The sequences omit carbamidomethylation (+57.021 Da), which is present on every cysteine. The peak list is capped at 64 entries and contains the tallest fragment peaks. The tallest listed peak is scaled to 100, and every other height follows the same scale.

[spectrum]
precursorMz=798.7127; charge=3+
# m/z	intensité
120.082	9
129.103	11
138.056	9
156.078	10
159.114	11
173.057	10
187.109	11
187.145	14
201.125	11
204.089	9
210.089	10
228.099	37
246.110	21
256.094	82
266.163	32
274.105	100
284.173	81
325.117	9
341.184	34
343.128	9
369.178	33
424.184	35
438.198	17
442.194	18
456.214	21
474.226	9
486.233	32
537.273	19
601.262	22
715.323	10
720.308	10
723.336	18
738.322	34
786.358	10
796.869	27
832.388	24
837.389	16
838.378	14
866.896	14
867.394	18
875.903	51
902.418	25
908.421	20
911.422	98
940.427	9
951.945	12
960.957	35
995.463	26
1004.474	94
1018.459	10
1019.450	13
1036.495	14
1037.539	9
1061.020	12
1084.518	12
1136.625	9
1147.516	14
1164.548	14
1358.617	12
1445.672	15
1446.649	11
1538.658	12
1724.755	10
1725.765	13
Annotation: [(120.082, "F immonium"), (129.103, "y(1)-H2O"), (159.114, "int. SV-CO"), (173.057, "b(2)"), (187.109, "int. SV"), (201.125, "int. IS"), (246.110, "a(3)"), (256.094, "b(3)-H2O"), (266.163, "y(2)-H2O"), (274.105, "b(3)"), (284.173, "y(2)"), (369.178, "b(4)-H2O"), (456.214, "b(5)-H2O"), (474.226, "b(5)"), (486.233, "y(4)"), (601.262, "y(5)"), (720.308, "y(6)-H2O"), (723.336, "y(13)^2"), (738.322, "y(6)"), (796.869, "y(14)^2"), (832.388, "y(15)^2"), (837.389, "y(7)"), (866.896, "y(16)-H2O^2"), (867.394, "y(16)-NH3^2"), (875.903, "y(16)^2"), (902.418, "y(17)-H2O^2"), (908.421, "y(8)"), (911.422, "y(17)^2"), (951.945, "y(18)-H2O^2"), (960.957, "y(18)^2"), (995.463, "y(19)-H2O^2"), (1004.474, "y(19)^2"), (1036.495, "b(11)"), (1061.020, "y(20)^2"), (1147.516, "y(10)-NH3"), (1164.548, "y(10)"), (1445.672, "y(13)")]
Possible identities:
1. DGTISVASAFSGHQQAVHDSDHK (almost certain)
Mods: none | Formula: C100H152N32O37 | Theoretical neutral mass: 2393.0996 Da | Mass error: +7.0 ppm | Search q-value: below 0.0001 | Protein match: Guanosine deaminase (GSDA, Q94BU8) | Protein positions: 10-32 | Observed mass: 2393.116 Da | Order not fixed by the main ion series: D1-G2, G12-H13, S20-D21, H22-K23

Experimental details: In terms of species, the sample is from Arabidopsis thaliana. Sample conditions: strain: Col-0; genotype: wild type; material: seedlings (cotyledons); treatment: lincomycin; time: 6 days after sowing; extract: soluble protein fraction. Digestion enzyme: trypsin. Recorded on Q Exactive.